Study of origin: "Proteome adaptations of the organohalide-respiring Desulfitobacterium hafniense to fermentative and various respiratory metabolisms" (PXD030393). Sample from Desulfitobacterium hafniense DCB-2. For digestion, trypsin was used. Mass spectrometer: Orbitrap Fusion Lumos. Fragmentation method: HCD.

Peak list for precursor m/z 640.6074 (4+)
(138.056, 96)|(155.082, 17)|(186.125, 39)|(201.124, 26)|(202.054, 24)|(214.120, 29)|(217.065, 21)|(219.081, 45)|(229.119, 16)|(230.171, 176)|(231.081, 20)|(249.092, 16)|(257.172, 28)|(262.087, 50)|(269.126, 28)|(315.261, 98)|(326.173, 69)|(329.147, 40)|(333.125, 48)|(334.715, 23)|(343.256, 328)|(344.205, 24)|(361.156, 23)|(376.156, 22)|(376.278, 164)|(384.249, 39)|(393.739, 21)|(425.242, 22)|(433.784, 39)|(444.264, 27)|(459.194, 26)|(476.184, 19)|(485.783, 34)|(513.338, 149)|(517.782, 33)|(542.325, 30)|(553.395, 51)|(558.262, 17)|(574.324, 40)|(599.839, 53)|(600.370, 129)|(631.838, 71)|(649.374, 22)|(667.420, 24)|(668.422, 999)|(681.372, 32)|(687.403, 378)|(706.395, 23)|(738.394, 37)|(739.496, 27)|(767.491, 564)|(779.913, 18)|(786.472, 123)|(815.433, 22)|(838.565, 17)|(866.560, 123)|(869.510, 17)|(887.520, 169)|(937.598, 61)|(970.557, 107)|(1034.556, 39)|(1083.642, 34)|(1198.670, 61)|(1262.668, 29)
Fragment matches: y1 +K(+229.16) at 376.278; y2 +H at 513.338; y2^2 at 257.172; y3 +S at 600.370; y4 +S at 687.403; y4^2 at 344.205; y5 +V at 786.472; y5^2 at 393.739; y6 +T at 887.520; y6^2 at 444.264; y7 +M(+15.99) at 1034.556; y7^2 at 517.782; y8^2 +L at 574.324; y9 +D at 1262.668; y9^2 at 631.838; y10^2 +V at 681.372; y11^2 +N at 738.394; b1 +(+229.16)-I at 343.256; b3 +PI at 553.395; b4 +D at 668.422; b5 +V at 767.491; b6 +V at 866.560; b7 +A at 937.598; b9 +M(+15.99)N at 1198.670; y6-H2O at 869.510; y7-CH4SO at 970.557; y7-CH4SO^2 at 485.783; y8-CH4SO at 1083.642; y8-CH4SO^2 at 542.325; y9-CH4SO^2 at 599.839; y10-CH4SO^2 at 649.374; y11-CH4SO^2 at 706.395; a1 at 315.261; a5 at 739.496; a6 at 838.565; NV-CO internal at 186.125; TV internal at 201.124; NV internal at 214.120; AM(+15.99) internal at 219.081; ID internal at 229.119; M(+15.99)T-H2O internal at 231.081; M(+15.99)T internal at 249.092; M(+15.99)N internal at 262.087; PID internal at 326.173; NVD internal at 329.147; AM(+15.99)N internal at 333.125; M(+15.99)NV internal at 361.156; DLM(+15.99) internal at 376.156; PIDV internal at 425.242; M(+15.99)NVD internal at 476.184; tag ion at 230.171
Matches: {"(+229.16)-IPIDVVAM(+15.99)NVDLM(+15.99)TVSSHK(+229.16)": "99%"}
PTMs: a TMT 6/10/11-plex tag on the N-terminus, oxidation on M8, oxidation on M13 and a TMT 6/10/11-plex tag on K19
Molecular formula: C106[13C]8H193N25[15N]2O34S2
Monoisotopic mass: 2558.3854 Da
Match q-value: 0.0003
From protein: Cysteine desulfurase IscS (iscS, B8FQR1)
Position in protein: 184-202